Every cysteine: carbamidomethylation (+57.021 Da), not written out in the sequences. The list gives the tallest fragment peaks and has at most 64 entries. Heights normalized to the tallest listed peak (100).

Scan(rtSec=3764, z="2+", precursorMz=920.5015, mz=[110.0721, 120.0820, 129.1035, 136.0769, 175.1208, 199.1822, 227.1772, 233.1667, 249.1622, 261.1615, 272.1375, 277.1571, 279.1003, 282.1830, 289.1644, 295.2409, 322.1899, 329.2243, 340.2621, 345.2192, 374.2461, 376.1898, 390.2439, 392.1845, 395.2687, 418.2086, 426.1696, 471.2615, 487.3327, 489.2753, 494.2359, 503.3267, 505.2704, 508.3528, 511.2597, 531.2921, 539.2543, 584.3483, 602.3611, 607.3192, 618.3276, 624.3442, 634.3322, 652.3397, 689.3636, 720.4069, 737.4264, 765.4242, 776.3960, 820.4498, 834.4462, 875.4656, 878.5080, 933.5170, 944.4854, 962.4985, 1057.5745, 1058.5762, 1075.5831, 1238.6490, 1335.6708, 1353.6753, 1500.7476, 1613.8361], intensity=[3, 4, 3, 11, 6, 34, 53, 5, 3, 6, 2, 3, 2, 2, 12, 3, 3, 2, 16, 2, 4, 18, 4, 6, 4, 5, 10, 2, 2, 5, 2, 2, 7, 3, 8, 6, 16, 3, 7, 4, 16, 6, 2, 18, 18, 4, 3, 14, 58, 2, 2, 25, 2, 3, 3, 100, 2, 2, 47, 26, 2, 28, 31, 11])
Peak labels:
175.1208,y1 +R
289.1644,y2 +N
418.2086,y3 +E
531.2921,y4 +L
618.3276,y5 +S
689.3636,y6 +A
776.3960,y7 +S
875.4656,y8 +V
962.4985,y9 +S
1075.5831,y10 +I
1238.6490,y11 +Y
1353.6753,y12 +D
1500.7476,y13 +F
1613.8361,y14 +I
227.1772,b2 +LI
340.2621,b3 +I
487.3327,b4 +F
602.3611,b5 +D
765.4242,b6 +Y
878.5080,b7 +I
272.1375,y2-NH3
944.4854,y9-H2O
1057.5745,y10-H2O
1335.6708,y12-H2O
584.3483,b5-H2O
199.1822,a2
737.4264,a6
233.1667,int. IF-CO
249.1622,int. YI-CO
261.1615,int. IF
277.1571,int. YI
279.1003,int. DY
374.2461,int. IIF
376.1898,int. IFD
392.1845,int. DYI
426.1696,int. FDY
489.2753,int. IIFD
539.2543,int. IFDY
120.0820,immonium F
136.0769,immonium Y
1058.5762,y10-H2O M+1
Matches: {"LIIFDYISVSASLENR": 0.99}
Formula: C84H134N20O26; Bond coverage: 14 of 15; Protein match: Mitochondrial enolase superfamily member 1 (ENOSF1, Q7L5Y1)

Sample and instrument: Taxonomy: Homo sapiens. Fragmented by HCD.